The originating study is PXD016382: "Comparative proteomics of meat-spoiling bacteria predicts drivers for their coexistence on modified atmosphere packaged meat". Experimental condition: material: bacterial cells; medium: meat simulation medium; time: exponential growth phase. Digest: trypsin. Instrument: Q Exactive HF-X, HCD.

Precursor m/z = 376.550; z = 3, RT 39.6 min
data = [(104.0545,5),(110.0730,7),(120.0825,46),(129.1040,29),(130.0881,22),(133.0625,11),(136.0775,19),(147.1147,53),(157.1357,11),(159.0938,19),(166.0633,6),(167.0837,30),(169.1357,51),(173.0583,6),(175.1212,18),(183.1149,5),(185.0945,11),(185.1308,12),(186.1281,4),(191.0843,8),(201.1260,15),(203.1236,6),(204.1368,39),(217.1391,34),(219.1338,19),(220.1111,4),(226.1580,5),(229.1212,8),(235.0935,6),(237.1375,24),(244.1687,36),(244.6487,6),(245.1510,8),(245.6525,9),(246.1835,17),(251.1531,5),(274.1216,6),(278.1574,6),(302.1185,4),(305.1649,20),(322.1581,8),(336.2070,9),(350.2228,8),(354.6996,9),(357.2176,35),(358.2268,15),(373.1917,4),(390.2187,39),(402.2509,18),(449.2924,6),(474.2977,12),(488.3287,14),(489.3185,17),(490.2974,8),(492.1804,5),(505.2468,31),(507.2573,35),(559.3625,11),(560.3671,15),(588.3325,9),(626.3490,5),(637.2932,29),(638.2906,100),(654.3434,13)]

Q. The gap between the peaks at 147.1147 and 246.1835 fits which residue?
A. They sit 99.0688 apart, and that matches valine (V) (residue mass 99.0684).

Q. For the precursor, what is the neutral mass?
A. By the relation M = (m/z − 1.00728) × 3, M is 1126.628 Da.

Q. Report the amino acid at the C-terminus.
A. It is lysine (K).

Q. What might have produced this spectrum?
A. VHVGNFVEVK - very high

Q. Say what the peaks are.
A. {"110.0730": "imm. H", "120.0825": "imm. F", "129.1040": "y1-H2O", "130.0881": "y1-NH3", "147.1147": "y1", "237.1375": "b2", "246.1835": "y2", "336.2070": "b3", "357.2176": "y3-H2O", "474.2977": "y4", "626.3490": "a6", "654.3434": "b6"}

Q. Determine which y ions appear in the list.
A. y1, y2 and y4.

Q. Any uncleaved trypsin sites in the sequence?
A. None.

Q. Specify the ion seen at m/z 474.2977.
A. m/z 474.2977 = y4; the last 4 residues (VEVK), charge 1+.

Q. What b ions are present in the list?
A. b2, b3 and b6.